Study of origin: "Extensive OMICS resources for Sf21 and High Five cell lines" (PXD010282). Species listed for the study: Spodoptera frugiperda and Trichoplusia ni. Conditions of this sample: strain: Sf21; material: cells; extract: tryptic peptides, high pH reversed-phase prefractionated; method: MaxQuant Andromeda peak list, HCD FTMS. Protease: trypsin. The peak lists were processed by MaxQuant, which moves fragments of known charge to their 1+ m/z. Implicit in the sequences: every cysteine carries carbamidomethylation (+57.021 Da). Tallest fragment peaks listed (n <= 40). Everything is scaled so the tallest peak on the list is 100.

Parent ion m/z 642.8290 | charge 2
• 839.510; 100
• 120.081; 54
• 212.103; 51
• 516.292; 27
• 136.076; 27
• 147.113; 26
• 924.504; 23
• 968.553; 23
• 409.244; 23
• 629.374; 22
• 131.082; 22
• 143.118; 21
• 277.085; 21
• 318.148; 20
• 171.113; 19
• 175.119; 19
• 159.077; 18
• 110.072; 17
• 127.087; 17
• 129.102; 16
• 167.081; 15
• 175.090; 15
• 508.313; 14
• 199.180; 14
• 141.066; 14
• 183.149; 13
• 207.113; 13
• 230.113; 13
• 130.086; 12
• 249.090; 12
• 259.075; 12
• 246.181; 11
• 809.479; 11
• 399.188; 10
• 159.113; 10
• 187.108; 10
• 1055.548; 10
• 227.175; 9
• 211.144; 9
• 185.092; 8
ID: ASAMDTTVVYVK (0.99)
Precursor error: +0.2 ppm | Matched intensity: 36% | Bond coverage: 8 of 11 | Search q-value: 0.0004 | Precursor neutral mass: 1283.643 Da | Residues the ladder does not order: A1-S2, T6-V8
Explained peaks: 129.102 (y1-H2O); 130.086 (y1-NH3); 131.082 (a2); 136.076 (imm Y); 141.066 (b2-H2O); 147.113 (y1); 159.077 (b2); 212.103 (b3-H2O); 230.113 (b3); 246.181 (y2); 409.244 (y3); 508.313 (y4); 809.479 (y7); 924.504 (y8); 1055.548 (y9)